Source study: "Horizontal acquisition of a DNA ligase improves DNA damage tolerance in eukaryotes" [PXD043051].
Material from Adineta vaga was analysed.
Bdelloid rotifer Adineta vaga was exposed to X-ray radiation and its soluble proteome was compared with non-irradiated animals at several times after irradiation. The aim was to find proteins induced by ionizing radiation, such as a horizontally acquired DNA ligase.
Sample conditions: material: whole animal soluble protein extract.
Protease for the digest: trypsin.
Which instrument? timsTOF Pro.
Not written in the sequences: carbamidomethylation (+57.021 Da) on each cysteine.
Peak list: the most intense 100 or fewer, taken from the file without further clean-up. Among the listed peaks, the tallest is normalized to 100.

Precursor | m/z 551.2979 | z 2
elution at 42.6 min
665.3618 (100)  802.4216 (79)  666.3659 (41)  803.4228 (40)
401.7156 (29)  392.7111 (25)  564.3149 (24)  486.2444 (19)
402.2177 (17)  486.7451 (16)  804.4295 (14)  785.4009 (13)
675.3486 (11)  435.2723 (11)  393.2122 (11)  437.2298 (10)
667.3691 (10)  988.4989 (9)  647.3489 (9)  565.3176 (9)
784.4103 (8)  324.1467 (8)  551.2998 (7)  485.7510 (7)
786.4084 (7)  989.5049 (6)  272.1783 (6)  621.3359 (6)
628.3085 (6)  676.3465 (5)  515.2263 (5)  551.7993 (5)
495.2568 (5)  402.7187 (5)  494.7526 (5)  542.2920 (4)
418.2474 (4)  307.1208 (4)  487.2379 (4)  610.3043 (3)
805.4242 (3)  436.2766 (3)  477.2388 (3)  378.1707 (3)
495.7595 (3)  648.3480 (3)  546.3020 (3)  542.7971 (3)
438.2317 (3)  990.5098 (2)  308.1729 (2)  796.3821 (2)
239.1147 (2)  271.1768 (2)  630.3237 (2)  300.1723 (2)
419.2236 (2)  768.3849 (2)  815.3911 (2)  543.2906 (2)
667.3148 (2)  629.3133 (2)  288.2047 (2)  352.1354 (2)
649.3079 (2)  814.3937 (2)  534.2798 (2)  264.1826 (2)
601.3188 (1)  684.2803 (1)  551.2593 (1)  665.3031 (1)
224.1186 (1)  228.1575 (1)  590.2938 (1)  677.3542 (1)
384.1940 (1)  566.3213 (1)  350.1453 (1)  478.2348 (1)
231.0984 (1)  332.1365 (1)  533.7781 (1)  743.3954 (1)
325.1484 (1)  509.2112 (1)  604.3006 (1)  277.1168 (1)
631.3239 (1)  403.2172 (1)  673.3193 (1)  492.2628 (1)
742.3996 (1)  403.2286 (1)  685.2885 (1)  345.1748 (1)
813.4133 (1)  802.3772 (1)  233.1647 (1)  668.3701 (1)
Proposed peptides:
1) LWHTEFLR (confidence 99%)
Mods: none
Elemental formula: C53H76N14O12
Precursor error: +4.1 ppm
Annotated peaks: 665.3618 -> y5 | 802.4216 -> y6 | 666.3659 -> y5 M+1 | 803.4228 -> y6 M+1 | 401.7156 -> y6^2+ | 392.7111 -> y6-H2O^2+ | 564.3149 -> y4 | 486.2444 -> y7-NH3^2+ | 402.2177 -> y6^2+ M+1 | 486.7451 -> y7-NH3^2+ M+1 | 804.4295 -> y6 M+2 | 785.4009 -> y6-NH3 | 435.2723 -> y3 | 393.2122 -> y6-H2O^2+ M+1 | 437.2298 -> b3 | 667.3691 -> y5 M+2 | 988.4989 -> y7 | 647.3489 -> y5-H2O | 565.3176 -> y4 M+1 | 784.4103 -> y6-H2O | 324.1467 -> internal WH | 551.2998 -> precursor^2+ | 485.7510 -> y7-H2O^2+ | 786.4084 -> y6-NH3 M+1 | 989.5049 -> y7 M+1 | 272.1783 -> a2 | 515.2263 -> internal HTEF | 551.7993 -> precursor^2+ M+1 | 495.2568 -> y7^2+ M+1 | 402.7187 -> y6^2+ M+2 | 494.7526 -> y7^2+ | 542.2920 -> precursor-H2O^2+ | 418.2474 -> y3-NH3 | 436.2766 -> y3 M+1 | 495.7595 -> y7^2+ M+2 | 648.3480 -> y5-H2O M+1 | 546.3020 -> y4-H2O | 542.7971 -> precursor-H2O^2+ M+1 | 438.2317 -> b3 M+1 | 990.5098 -> y7 M+2 | 796.3821 -> b6-H2O | 239.1147 -> internal HT | 271.1768 -> y2-NH3 | 300.1723 -> b2 | 419.2236 -> b3-H2O | 667.3148 -> b5 | 288.2047 -> y2 | 649.3079 -> b5-H2O | 814.3937 -> b6 | 566.3213 -> y4 M+2 | 231.0984 -> internal TE | 325.1484 -> internal WH M+1 | 277.1168 -> internal EF | 403.2172 -> y6^2+ M+3 | 668.3701 -> y5 M+3